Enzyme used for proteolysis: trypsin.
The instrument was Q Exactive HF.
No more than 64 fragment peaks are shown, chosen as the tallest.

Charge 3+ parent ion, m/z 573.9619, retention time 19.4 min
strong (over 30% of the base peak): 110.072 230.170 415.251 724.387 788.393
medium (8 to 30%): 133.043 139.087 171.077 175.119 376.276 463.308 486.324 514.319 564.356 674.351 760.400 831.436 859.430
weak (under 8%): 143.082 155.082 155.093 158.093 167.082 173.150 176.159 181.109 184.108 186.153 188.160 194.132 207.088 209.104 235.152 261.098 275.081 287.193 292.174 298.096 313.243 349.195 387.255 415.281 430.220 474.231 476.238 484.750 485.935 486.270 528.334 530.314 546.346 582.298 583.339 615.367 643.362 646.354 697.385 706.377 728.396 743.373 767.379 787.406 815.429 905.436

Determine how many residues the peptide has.
Length: 11 residues.

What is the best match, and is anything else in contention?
{"[+229.1629]-GQVC[+57.0215]NAHC[+57.0215]TSK[+229.1629]": "99%"}

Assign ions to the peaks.
y1 376.276, y2 463.308, y3 564.356, y4 724.387, b1 287.193, b2 415.251, b3 514.319, b4 674.351, b5 788.393, b6 859.430, y3-H2O 546.346, y4-H2O 706.377, a2 387.255, a3 486.324, a4 646.354, a5 760.400, a6 831.436, internal-AH-CO 181.109, internal-AH 209.104, internal-C[+57.0215]N 275.081, internal-HC[+57.0215] 298.096, H immonium 110.072, C(cam) immonium 133.043, cleaved tag 230.170